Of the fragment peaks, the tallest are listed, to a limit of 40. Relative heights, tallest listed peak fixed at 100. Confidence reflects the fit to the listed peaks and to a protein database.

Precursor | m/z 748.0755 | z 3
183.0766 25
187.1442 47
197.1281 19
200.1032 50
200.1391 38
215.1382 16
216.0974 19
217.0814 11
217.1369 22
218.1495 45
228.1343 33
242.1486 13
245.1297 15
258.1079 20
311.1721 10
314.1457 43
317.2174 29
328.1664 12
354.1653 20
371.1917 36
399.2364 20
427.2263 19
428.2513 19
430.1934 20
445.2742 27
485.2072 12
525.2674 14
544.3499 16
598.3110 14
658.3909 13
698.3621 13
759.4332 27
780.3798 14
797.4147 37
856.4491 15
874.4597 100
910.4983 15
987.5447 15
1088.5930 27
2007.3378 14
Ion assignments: 218.1495: y2 +AK; 317.2174: y3 +V; 445.2742: y4 +Q; 544.3499: y5 +V; 658.3909: y6 +N; 759.4332: y7 +T; 874.4597: y8 +D; 987.5447: y9 +L; 1088.5930: y10 +T; 200.1032: b2 +AQ; 314.1457: b3 +N; 427.2263: b4 +I; 797.4147: b7 +IQE; 910.4983: b8 +L; 200.1391: y2-H2O; 428.2513: y4-NH3; 856.4491: y8-H2O; 183.0766: b2-NH3; 780.3798: b7-NH3; 399.2364: a4; 187.1442: internal IT-CO; 197.1281: internal IT-H2O; 215.1382: internal IT; 216.0974: internal TN; 217.0814: internal DT; 217.1369: internal LM-CO; 228.1343: internal NI; 242.1486: internal IQ; 245.1297: internal LM; 258.1079: internal QE; 371.1917: internal IQE; 430.1934: internal DTNV
Candidate peptides:
#1 AQNIIQELMITLDTNVQVAK | 0.99
Monoisotopic mass: 2241.2039 Da
Mass error: +0.4 ppm
Explained intensity: 89%
Bonds covered: 14 of 19
Precursor neutral mass: 2241.205 Da

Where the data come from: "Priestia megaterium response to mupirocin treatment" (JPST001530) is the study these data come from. Biological source: Priestia megaterium NBRC 15308 = ATCC 14581. The study examines the expression of two isoleucyl-tRNA synthetase genes (ileS1, constitutive; ileS2, stress-induced and conferring mupirocin resistance) in Priestia megaterium. Cells were grown under control conditions and with mupirocin, and their proteomes were analysed. Conditions of this sample: strain: NBRC 15308 (ATCC 14581). Proteins were cut into peptides with trypsin. Acquired on Q Exactive.